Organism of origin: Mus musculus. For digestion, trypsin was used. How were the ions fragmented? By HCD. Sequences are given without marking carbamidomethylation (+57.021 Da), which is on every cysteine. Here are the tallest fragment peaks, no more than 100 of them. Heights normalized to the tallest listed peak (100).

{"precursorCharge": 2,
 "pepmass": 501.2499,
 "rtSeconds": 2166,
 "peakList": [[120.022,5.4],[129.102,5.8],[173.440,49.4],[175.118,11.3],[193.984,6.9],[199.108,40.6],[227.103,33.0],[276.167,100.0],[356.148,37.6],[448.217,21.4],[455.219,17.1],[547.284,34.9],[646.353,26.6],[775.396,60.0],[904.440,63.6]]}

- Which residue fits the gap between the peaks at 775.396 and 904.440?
  The difference is 129.044, which corresponds to glutamate (E), residue mass 129.043.

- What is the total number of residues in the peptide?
  Peptide length = 9 residues.

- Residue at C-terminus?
  R, that is, arginine.

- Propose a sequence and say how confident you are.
  - PEEVVGDTR - 99%

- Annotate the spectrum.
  {"y1": 175.118, "y2": 276.167, "y4": 448.217, "y5": 547.284, "y6": 646.353, "y7": 775.396, "y8": 904.440, "b2": 227.103, "b3": 356.148, "b4": 455.219, "a2": 199.108}

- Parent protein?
  X-linked lymphocyte-regulated protein PM1 (Xlr, P05531), residues 37 to 45 (shared; other genes: 10).

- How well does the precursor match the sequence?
  The calculated m/z is 501.2485, so the error is +2.7 ppm.

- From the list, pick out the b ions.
  b2, b3 and b4.

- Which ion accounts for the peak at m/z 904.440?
  m/z 904.440 is identified as y8, representing the last 8 residues (EEVVGDTR), charge 1+.